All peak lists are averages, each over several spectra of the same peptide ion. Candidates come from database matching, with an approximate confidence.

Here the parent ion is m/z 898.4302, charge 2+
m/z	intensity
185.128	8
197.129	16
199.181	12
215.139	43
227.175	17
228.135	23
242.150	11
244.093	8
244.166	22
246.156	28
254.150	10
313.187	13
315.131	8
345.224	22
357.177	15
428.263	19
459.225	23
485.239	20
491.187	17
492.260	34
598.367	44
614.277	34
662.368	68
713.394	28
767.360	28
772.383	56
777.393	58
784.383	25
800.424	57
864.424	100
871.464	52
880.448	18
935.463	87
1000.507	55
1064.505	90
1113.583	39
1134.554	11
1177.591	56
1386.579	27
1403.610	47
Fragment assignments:
246.156 y2
345.224 y3
492.260 y4
662.368 y6
777.393 y7
864.424 y8
935.463 y9
1064.505 y10
1177.591 y11
428.263 y4-CH4SO
598.367 y6-CH4SO
713.394 y7-CH4SO
800.424 y8-CH4SO
871.464 y9-CH4SO
459.225 y9-H2O²⁺
1000.507 y10-CH4SO
1113.583 y11-CH4SO
199.181 int(IL-CO)
227.175 int(IL)
Candidate peptides:
  NFDEILEASDGIM[+15.9949]VAR (99%)
Modifications: oxidation on M13
Protein match: Pyruvate kinase I (pykF, P0AD61)
Position in protein: 229-244
Organism: Escherichia coli
Residues the ladder does not order: N1-I5, G11-I12, A15-R16

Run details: Organism: Escherichia coli. The fragmentation method was HCD.